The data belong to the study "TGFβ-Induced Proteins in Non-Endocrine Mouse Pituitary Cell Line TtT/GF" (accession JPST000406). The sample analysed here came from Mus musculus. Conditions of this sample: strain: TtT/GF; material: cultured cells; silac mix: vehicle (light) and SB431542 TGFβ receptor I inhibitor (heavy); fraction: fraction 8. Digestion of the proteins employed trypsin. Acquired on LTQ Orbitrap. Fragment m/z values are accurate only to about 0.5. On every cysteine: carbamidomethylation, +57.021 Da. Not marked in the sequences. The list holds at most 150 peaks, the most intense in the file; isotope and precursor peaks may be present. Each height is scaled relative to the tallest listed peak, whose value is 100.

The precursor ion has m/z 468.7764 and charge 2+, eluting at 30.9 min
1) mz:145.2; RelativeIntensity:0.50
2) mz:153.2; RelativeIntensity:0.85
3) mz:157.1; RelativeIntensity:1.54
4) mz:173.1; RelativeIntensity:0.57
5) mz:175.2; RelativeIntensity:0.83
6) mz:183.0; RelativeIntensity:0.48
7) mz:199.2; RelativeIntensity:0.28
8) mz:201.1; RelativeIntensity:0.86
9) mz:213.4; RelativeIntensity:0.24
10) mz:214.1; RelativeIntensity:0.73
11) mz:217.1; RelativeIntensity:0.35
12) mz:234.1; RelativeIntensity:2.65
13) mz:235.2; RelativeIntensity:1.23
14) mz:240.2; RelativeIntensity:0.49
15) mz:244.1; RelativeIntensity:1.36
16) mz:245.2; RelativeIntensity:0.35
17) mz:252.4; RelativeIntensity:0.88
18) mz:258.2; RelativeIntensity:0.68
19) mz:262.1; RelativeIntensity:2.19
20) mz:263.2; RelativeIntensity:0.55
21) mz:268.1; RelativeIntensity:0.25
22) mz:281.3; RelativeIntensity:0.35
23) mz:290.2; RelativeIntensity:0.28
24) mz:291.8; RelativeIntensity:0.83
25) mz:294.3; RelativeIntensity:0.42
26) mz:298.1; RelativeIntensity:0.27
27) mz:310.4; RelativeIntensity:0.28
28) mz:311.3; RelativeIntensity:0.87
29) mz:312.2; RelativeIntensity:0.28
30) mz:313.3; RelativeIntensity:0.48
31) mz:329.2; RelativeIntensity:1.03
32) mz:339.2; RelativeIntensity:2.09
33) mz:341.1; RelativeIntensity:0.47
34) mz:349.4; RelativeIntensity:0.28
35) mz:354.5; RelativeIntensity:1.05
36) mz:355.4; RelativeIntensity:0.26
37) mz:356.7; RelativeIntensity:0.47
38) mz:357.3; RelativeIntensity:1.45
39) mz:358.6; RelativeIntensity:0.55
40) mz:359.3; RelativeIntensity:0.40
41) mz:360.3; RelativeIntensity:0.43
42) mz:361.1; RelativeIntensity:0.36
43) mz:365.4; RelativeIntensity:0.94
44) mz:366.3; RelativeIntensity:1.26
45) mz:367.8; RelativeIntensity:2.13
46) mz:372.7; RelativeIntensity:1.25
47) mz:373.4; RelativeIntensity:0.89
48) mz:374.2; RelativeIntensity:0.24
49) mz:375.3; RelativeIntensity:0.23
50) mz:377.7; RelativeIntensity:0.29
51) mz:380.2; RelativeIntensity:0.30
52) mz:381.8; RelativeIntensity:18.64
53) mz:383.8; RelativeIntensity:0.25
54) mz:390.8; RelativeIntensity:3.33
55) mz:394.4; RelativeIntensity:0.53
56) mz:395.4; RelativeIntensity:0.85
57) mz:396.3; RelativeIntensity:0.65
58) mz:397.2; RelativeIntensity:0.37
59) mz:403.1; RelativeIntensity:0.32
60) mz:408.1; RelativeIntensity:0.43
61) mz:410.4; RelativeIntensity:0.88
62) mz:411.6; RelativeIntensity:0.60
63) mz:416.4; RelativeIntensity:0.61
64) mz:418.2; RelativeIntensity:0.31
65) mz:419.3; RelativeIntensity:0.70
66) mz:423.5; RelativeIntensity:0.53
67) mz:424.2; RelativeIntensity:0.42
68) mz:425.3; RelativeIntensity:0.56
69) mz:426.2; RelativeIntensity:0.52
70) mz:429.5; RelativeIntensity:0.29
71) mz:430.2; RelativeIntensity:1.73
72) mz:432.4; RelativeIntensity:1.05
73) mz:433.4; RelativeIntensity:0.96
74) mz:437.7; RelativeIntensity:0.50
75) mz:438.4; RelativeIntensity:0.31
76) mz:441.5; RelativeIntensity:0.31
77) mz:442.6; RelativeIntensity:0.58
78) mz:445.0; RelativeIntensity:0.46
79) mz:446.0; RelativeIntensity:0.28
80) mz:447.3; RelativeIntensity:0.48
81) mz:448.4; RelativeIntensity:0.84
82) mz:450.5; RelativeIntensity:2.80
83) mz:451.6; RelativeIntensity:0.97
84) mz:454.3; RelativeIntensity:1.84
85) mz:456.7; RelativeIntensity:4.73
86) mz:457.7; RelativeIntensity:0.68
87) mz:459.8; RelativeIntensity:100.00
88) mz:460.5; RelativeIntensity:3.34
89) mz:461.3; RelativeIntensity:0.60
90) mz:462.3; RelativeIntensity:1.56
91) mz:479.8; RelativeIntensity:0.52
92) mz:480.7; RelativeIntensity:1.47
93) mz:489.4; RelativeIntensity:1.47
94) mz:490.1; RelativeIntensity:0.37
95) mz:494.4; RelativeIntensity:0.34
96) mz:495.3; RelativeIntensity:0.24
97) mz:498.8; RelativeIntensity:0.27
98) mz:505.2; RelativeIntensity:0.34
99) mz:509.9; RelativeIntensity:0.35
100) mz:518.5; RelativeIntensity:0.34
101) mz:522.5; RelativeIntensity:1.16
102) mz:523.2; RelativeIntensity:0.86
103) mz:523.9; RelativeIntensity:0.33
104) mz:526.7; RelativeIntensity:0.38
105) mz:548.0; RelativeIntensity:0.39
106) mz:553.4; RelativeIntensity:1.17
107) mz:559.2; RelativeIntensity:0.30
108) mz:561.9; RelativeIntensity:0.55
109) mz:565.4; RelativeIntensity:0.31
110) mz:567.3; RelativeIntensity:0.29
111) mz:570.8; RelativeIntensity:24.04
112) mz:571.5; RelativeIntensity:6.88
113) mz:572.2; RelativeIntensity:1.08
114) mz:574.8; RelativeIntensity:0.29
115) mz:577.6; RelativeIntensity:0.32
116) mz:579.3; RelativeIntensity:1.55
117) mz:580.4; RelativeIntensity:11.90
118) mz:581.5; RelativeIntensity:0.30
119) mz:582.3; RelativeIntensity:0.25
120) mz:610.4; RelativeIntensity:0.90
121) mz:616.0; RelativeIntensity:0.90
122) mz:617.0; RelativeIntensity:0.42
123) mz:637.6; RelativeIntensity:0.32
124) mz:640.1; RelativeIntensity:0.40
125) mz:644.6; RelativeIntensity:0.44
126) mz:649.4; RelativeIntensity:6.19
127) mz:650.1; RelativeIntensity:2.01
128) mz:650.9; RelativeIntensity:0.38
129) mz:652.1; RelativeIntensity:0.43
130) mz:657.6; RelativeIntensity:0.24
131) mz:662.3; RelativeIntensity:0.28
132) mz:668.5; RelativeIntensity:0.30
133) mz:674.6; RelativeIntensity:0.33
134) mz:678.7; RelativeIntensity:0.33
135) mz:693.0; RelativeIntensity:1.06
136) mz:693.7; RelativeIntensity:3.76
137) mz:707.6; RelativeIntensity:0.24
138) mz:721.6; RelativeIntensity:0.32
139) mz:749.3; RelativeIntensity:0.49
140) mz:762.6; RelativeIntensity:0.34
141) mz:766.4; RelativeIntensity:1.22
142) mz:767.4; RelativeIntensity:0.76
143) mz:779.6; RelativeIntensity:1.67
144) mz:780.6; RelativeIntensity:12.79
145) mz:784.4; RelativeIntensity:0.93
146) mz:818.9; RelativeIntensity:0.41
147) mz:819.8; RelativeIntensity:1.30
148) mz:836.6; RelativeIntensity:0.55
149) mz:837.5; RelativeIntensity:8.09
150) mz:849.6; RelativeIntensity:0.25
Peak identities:
| m/z | ion |
|---|---|
| 580.4 | y5 |
| 693.7 | y6 |
| 780.6 | y7 |
| 390.8 | y7++ |
| 837.5 | y8 |
| 571.5 | b6 |
| 381.8 | y7-H2O++ |
| 339.2 | b4-H2O |
| 459.8 | precursor-H2O++ |
| 581.5 | y5 isotope |
Ranking:
1. VGSLDVNVK[+6.0201], probability 99%
Molecular formula: C34[13C]6H71N11O14
Error: -0.1 ppm
Matched intensity: 56%
Cleavages seen: 5 of 8
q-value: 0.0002
Protein match: AHNAK nucleoprotein (Ahnak, E9Q616)
Protein's organism: Mus musculus